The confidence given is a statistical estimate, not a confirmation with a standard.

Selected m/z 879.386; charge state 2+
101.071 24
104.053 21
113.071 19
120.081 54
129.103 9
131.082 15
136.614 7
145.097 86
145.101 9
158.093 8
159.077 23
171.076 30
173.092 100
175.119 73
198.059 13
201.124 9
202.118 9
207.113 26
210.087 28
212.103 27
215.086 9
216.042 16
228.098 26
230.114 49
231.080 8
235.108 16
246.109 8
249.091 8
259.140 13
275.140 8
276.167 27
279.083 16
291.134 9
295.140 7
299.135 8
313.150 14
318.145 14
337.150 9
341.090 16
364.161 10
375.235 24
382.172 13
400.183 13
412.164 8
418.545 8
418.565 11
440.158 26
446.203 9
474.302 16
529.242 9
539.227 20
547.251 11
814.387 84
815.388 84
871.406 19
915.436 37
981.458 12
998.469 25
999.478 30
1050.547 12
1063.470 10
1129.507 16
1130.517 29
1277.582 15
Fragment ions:
y1 +R 175.119
y2 +T 276.167
y3 +V 375.235
y4 +V 474.302
y6 +PY[Phospho] 814.387
y7 +T 915.436
b2 +TA 173.092
b3 +G 230.114
y1-17 158.093
y2-17 259.140
y8-64 998.469
y9-64 1129.507
b3-18 212.103
b4-18 313.150
b5-18 400.183
b6-18 547.251
a2 145.097
a3 202.118
internal-GT-28 131.082
internal-GT 159.077
internal-VT 201.124
internal-SF-28 207.113
internal-GTS-18 228.098
internal-M[Oxidation]T-18 231.080
internal-SF 235.108
internal-GTS 246.109
internal-M[Oxidation]T 249.091
internal-MM[Oxidation] 279.083
internal-PY[Phospho] 341.090
internal-PY[Phospho]V 440.158
internal-PY[Phospho]VV 539.227
imm(M) 104.053
imm(F) 120.081
imm(Y(ph)) 216.042
y6 iso1 815.388
y8-64 iso1 999.478
Peptide: TAGTSFMM[Oxidation]TPY[Phospho]VVTR - low / TAGTSFM[Oxidation]MTPY[Phospho]VVTR - low
The doubt is over which residue is modified.

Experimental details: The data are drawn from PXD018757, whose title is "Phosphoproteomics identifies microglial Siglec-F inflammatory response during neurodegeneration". The sample under study is from Mus musculus. The sample: method: TMT labelled, phosphopeptide enrichment, LC-MS/MS; extract: phosphotyrosine enrichment. Digestion: trypsin. Fragmentation: HCD.